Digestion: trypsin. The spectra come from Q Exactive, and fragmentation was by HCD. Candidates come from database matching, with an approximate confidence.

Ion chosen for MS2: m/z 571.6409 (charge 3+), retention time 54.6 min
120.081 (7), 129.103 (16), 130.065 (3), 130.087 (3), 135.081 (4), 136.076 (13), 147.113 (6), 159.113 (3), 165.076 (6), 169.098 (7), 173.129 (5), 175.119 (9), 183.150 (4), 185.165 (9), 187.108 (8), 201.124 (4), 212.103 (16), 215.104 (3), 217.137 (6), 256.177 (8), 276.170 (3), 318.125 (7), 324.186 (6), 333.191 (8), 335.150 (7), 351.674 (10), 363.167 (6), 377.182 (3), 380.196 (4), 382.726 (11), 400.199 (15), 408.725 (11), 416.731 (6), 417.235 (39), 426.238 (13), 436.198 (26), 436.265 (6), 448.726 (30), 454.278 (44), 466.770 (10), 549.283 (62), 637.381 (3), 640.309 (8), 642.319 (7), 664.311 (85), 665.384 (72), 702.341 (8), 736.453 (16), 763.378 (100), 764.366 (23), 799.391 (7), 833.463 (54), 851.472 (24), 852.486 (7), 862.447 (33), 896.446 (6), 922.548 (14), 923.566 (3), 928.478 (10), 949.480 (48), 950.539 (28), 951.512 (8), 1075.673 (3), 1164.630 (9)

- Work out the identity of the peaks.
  {"y_1": 175.119, "y_2": 335.150, "y_3": 436.198, "y_4": 549.283, "y_5": 664.311, "y_6": 763.378, "y_7": 862.447, "y_8": 949.480, "b_2": 256.177, "b_4": 454.278, "b_5²⁺": 276.170, "b_6²⁺": 333.191, "b_7²⁺": 382.726, "b_8": 851.472, "b_8²⁺": 426.238, "b_9": 950.539, "b_11": 1164.630, "y_2-NH3": 318.125, "b_2-NH3²⁺": 120.081, "b_4-H2O": 436.265, "b_6-H2O²⁺": 324.186, "b_8-H2O": 833.463, "b_8-H2O²⁺": 417.235, "b_9-H2O²⁺": 466.770, "a_9": 922.548, "int(VS-CO)": 159.113, "int(VS-H2O)": 169.098, "int(VS)": 187.108, "int(PN)": 212.103, "int(VD)": 215.104}

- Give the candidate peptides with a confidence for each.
  RVPTPNVSVVDLTC(cam)R
How sure: secure, 99%

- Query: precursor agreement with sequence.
  m/z (calc) = 571.6419; error = -1.8 ppm.

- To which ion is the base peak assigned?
  Assignment for m/z 763.378: y_6, i.e. the last 6 residues (VDLTCR), charge 1+.

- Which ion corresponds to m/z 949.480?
  m/z: 949.480 | Ion: y_8 | Description: the last 8 residues (SVVDLTCR), charge 1+

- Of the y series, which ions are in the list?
  y1, y2, y3, y4, y5, y6, y7 and y8.